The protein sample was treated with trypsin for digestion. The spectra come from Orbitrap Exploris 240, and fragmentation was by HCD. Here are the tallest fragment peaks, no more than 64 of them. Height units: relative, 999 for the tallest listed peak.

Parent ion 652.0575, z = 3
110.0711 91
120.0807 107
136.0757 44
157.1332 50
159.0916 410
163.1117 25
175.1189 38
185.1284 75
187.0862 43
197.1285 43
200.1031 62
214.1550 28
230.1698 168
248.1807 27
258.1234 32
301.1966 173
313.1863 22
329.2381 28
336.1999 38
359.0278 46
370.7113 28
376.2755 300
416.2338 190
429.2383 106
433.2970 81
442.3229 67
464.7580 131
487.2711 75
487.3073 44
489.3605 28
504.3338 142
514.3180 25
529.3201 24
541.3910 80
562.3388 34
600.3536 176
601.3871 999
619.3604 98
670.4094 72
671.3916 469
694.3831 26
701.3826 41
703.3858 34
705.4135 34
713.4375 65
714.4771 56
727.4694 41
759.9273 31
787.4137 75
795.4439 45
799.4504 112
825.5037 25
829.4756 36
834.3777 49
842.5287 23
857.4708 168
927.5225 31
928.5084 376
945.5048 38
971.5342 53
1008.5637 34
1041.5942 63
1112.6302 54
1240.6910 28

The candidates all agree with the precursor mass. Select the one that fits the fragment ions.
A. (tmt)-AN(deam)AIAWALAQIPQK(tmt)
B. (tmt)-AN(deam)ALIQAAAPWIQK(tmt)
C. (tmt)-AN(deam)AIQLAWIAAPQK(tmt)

Answer: A ((tmt)-AN(deam)AIAWALAQIPQK(tmt)).

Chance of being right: 98%
Assigned peaks: 376.2755 -> y1+; 504.3338 -> y2+; 601.3871 -> y3+; 301.1966 -> y3++; 714.4771 -> y4+; 842.5287 -> y5+; 416.2338 -> b2+; 487.2711 -> b3+; 600.3536 -> b4+; 671.3916 -> b5+; 857.4708 -> b6+; 928.5084 -> b7+; 1041.5942 -> b8+; 1112.6302 -> b9+; 1240.6910 -> b10+; 487.3073 -> y2-NH3+; 825.5037 -> y5-NH3+; 829.4756 -> a6+; 157.1332 -> AI-CO internal; 185.1284 -> AI internal; 200.1031 -> AQ internal; 258.1234 -> AW internal; 313.1863 -> LAQ internal; 159.0916 -> immonium W; 230.1698 -> cleaved tag